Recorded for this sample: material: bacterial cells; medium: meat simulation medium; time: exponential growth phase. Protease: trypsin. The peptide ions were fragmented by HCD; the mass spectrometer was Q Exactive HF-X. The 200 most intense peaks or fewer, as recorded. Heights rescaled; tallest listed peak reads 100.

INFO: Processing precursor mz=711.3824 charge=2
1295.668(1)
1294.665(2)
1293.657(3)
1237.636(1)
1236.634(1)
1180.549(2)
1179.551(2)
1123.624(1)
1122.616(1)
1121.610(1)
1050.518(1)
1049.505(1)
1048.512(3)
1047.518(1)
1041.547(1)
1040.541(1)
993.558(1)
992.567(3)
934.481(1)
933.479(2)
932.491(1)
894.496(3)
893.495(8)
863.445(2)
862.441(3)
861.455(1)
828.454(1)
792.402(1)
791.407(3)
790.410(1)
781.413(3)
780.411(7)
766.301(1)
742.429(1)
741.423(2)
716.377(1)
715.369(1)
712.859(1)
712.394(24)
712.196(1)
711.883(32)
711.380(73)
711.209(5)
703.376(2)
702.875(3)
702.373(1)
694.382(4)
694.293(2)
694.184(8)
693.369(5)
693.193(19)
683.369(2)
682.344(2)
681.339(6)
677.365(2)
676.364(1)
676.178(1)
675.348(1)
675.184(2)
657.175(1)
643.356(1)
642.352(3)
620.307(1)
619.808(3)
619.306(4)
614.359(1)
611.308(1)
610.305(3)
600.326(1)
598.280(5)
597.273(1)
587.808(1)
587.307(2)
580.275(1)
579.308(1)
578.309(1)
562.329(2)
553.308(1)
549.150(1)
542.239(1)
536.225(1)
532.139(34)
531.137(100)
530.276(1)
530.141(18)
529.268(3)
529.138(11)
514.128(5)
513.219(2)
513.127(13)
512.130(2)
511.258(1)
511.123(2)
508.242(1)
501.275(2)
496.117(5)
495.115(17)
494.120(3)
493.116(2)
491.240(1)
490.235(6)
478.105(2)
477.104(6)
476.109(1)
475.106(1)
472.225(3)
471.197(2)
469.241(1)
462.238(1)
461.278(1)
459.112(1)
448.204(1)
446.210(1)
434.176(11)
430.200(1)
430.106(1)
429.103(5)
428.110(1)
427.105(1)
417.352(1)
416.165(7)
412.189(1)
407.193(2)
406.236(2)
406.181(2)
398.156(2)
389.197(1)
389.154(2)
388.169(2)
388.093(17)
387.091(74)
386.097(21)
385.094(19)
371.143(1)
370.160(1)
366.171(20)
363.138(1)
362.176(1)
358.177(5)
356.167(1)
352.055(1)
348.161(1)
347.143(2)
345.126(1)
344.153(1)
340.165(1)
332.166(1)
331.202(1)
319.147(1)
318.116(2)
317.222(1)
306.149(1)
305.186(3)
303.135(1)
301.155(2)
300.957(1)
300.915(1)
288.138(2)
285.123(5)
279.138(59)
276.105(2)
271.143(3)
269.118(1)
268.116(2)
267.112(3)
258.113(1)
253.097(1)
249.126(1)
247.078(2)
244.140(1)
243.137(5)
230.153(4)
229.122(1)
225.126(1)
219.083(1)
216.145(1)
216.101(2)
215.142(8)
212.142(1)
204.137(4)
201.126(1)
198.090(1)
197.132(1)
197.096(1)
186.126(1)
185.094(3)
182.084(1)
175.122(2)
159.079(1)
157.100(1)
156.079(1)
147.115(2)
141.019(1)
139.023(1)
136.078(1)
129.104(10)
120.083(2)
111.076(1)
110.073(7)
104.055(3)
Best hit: KGDEVIVASYGQR, 0.90
Modifications: none | Monoisotopic mass: 1420.7310 Da | Mass error: +13.5 ppm | Intensity explained: 19% | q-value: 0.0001 | From protein: Endonuclease MutS2 (mutS2, A0AAW9JPK1) | Position in protein: 644-656 | Measured neutral mass: 1420.750 Da | Order not shown by the fragments: S9-Q12
Labelled peaks: 175.122 y1 +R | 610.305 y5 | 681.339 y6 +A | 780.411 y7 +V | 893.495 y8 +I | 992.567 y9 +V | 1121.610 y10 +E | 1236.634 y11 +D | 1293.657 y12 +G | 186.126 b2 +KG | 301.155 b3 +D | 430.200 b4 +E | 529.268 b5 +V | 642.352 b6 +I | 741.423 b7 +V | 332.166 y6-18(2+) | 412.189 b4-18 | 511.258 b5-18 | 501.275 a5 | 614.359 a6 | 702.373 prec-18(2+) | 702.875 prec-17(2+) | 711.380 prec(2+) | 136.078 imm Y | 530.276 b5 13C | 611.308 y5 13C | 643.356 b6 13C | 682.344 y6 13C | 703.376 prec-17(2+) 13C | 711.883 prec(2+) 13C | 742.429 b7 13C | 781.413 y7 13C | 894.496 y8 13C | 1122.616 y10 13C | 1237.636 y11 13C | 1294.665 y12 13C | 1295.668 y12 13C2
Likely interfering peptide: EIMDAANNTGSAVK/2 at m/z 710.85, with 147.115 y1 | 243.137 b2 | 317.222 y3 | 461.278 y5 | 562.329 y6 | 790.410 y8 | 861.455 y9 | 932.491 y10 | 1047.518 y11